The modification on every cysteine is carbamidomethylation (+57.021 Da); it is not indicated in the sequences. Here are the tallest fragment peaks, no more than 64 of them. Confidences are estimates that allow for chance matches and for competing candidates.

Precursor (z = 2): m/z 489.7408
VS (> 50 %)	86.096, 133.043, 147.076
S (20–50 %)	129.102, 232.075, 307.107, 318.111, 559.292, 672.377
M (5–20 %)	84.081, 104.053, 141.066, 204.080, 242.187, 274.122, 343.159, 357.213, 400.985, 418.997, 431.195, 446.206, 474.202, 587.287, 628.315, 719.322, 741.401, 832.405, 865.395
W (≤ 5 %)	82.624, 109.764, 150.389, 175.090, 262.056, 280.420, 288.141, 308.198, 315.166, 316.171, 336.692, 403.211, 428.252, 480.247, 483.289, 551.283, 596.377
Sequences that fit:
1. IKDAMICAG (confidence 99%)
Mods: only the fixed ones | Chemical formula: C40H71N11O13S2 | Calculated mass: 977.4674 Da | Precursor error: -0.4 ppm | Matched intensity: 77% | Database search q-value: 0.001 | Cleavage: one end was not made by the enzyme | Order not fixed by the main ion series: A8-G9
Explained peaks: 86.096 -> immonium L/I, 133.043 -> immonium C(cam), 147.076 -> y2, 307.107 -> y3, 559.292 -> b5, 232.075 -> int. CA, 672.377 -> b6, 318.111 -> int. DAM, 204.080 -> int. CA-CO, 84.081 -> immonium K-NH3, 274.122 -> int. IC, 431.195 -> int. DAMI, 832.405 -> b7, 104.053 -> immonium M, 357.213 -> b3, 865.395 -> y8, 446.206 -> int. KDAM, 242.187 -> b2, 428.252 -> b4, 316.171 -> int. AMI, 315.166 -> int. KDA, 336.692 -> b6^2

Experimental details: The protein sample was treated with trypsin for digestion. Fragmentation by HCD.